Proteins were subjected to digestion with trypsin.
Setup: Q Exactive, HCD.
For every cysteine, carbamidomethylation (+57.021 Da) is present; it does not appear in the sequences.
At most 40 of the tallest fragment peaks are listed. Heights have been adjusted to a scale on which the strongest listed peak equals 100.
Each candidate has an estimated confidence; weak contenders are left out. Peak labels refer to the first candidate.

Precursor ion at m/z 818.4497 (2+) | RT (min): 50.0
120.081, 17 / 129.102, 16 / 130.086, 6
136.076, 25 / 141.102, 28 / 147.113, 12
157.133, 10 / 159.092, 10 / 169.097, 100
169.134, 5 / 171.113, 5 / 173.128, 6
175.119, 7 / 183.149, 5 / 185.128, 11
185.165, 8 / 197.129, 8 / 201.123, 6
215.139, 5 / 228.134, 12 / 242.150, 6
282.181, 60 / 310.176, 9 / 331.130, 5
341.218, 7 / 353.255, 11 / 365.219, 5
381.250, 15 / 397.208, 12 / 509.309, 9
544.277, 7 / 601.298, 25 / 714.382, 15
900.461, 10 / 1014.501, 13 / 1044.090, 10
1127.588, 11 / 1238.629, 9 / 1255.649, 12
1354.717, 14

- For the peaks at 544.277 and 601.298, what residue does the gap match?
  The peaks are 57.021 apart, matching glycine (G) with residue mass 57.021.

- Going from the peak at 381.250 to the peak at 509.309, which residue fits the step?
  The gap is 128.059, which matches glutamine (Q), residue mass 128.059.

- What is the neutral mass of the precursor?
  The neutral mass is 1634.885 Da, from (m/z − 1.00728) × 2.

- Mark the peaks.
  {"y1": 147.11, "y2": 310.18, "y3": 397.21, "y4": 544.28, "y5": 601.30, "y6": 714.38, "y7": 900.46, "y8": 1014.50, "y9": 1127.59, "y10": 1255.65, "y11": 1354.72, "b2": 169.10, "b3": 282.18, "b4": 381.25, "b5": 509.31, "y1-H2O": 129.10, "y1-NH3": 130.09, "y10-NH3": 1238.63, "a2": 141.10, "a4": 353.26, "int. AI-CO": 157.13, "int. LG": 171.11, "int. AI": 185.13, "int. VQ": 228.13, "int. QL": 242.15, "int. IVQ": 341.22, "Imm-F": 120.08, "Imm-Y": 136.08, "Imm-W": 159.09}

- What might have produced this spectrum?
  PAIVQLNWLGFSYK (confident, 99%)

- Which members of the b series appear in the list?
  b2, b3, b4 and b5.

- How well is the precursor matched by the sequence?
  Calculated m/z: 818.4483; error: +1.7 ppm.

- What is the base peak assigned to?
  That peak, m/z 169.097, is b2: the first 2 residues (PA), charge 1+.

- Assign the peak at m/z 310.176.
  m/z 310.176 is y2: the last 2 residues (YK), charge 1+.